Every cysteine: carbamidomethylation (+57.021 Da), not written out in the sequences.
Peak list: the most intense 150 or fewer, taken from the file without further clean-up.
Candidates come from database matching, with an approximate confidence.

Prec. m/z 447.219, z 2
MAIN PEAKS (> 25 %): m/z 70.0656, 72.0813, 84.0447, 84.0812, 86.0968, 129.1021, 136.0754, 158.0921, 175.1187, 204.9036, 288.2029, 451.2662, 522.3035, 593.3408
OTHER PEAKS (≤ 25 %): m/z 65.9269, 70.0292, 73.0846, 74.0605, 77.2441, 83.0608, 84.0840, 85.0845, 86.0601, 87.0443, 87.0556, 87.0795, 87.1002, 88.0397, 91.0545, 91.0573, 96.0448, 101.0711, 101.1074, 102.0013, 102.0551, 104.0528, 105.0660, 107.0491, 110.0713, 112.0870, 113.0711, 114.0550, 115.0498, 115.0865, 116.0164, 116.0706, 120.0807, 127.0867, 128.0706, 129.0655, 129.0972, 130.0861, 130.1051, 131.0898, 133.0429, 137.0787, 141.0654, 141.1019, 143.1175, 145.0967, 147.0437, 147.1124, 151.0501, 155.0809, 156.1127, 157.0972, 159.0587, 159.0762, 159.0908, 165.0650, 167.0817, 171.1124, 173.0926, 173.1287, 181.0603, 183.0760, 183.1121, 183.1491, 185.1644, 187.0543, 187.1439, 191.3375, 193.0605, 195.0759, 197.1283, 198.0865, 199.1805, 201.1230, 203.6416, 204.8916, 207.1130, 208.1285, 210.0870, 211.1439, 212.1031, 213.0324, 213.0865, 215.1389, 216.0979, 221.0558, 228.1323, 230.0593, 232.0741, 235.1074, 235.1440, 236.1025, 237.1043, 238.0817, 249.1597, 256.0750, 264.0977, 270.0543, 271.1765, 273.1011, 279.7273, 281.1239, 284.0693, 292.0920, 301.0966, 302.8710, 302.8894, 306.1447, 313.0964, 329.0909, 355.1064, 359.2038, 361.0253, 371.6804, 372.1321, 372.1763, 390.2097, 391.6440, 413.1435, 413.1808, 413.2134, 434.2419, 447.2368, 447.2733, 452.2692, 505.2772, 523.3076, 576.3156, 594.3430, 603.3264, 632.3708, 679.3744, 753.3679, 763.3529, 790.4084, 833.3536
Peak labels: Imm-L/I (86.0968) | Imm-N (87.0556) | Imm-R-NH3 (112.0870) | a1 (113.0711) | Imm-C(cam) (133.0429) | Imm-Y (136.0754) | Imm-Y isotope (137.0787) | b1 (141.0654) | y1-NH3 (158.0921) | y1 (175.1187) | y2-NH3 (271.1765) | a2 (273.1011) | b2-NH3 (284.0693) | y2 (288.2029) | b2 (301.0966) | int. AAY (306.1447) | b3-NH3 (355.1064) | b3 (372.1321) | y3-NH3 (434.2419) | y3 (451.2662) | y3 isotope (452.2692) | y4-NH3 (505.2772) | y4 (522.3035) | y4 isotope (523.3076) | y5-NH3 (576.3156) | y5 (593.3408) | y5 isotope (594.3430) | y6 (753.3679)
Best candidate: (+26)-NCAAYLR
Estimated probability: 90%
Calculated mass: 892.4225 Da
Backbone bonds with an ion: 6 of 6
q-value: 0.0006
Precursor neutral mass: 892.423 Da

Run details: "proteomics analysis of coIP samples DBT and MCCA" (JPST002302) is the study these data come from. Sample from Mus musculus. Experimental condition: genotype: wild type; treatment: IgG control pull-down. The proteins had been digested by trypsin. Spectra were recorded on Q Exactive using HCD fragmentation.